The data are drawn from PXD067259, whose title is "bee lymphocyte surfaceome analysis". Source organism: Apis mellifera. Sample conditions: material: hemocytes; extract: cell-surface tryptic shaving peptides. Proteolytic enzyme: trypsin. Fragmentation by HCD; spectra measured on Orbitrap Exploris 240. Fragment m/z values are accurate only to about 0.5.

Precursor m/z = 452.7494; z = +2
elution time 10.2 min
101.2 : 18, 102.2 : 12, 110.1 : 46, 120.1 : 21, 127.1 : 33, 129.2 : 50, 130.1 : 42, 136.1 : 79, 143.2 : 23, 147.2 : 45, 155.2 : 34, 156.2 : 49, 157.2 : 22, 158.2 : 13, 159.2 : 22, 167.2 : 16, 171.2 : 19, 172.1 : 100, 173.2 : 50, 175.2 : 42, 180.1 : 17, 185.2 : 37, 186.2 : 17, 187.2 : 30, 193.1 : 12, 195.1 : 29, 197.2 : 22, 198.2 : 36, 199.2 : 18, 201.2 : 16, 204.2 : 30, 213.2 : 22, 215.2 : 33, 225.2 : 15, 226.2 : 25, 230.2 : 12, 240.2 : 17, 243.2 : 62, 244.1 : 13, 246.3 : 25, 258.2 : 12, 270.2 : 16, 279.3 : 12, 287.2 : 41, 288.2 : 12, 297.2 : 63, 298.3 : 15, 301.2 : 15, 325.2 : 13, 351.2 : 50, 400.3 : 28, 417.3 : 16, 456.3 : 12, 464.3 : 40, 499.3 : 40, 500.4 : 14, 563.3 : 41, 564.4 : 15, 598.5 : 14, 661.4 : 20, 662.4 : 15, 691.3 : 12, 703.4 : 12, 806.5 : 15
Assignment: GNAVVLM[Oxidation]GK
Confidence in the match: 99%
Precursor error: -0.6 ppm | Species: Apis mellifera | Precursor neutral mass: 903.484 Da | Order taken from the database: G1-N2
Assigned peaks:
b2 172.1
b3 243.2
y1-18 129.2
y3 351.2
y1 147.2
y5 563.3
y4 464.3
a3 215.2
y2 204.2
b3-17 226.2
b3-18 225.2
y5+i 564.4
y6 662.4
b4-17 325.2